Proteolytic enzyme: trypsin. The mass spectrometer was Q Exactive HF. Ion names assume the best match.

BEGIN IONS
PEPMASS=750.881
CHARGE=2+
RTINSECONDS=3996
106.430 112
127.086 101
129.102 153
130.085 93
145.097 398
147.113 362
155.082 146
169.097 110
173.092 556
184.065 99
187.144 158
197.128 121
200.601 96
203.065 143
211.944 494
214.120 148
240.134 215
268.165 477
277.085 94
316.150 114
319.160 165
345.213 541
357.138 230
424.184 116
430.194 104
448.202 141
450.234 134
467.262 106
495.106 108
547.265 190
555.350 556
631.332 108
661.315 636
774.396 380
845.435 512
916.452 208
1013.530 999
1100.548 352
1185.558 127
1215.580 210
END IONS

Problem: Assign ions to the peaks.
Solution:
147.113: y1 +K
319.160: y3 +GD
448.202: y4 +E
547.265: y5 +V
661.315: y6 +N
774.396: y7 +I
845.435: y8 +A
1013.530: y10 +PA
1100.548: y11 +S
1215.580: y12 +D
173.092: b2 +AT
129.102: y1-H2O
130.085: y1-NH3
430.194: y4-H2O
155.082: b2-H2O
268.165: b3-H2O
145.097: a2
169.097: int PA
203.065: int DS
240.134: int PAA
316.150: int IDS
467.262: int PAAIN

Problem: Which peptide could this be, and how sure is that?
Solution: ATIDSPAAINVEGDK - 0.99

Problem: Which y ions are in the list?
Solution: y1, y3, y4, y5, y6, y7, y8, y10, y11 and y12.

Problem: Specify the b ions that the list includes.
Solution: b2.

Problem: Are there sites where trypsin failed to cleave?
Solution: The peptide contains none.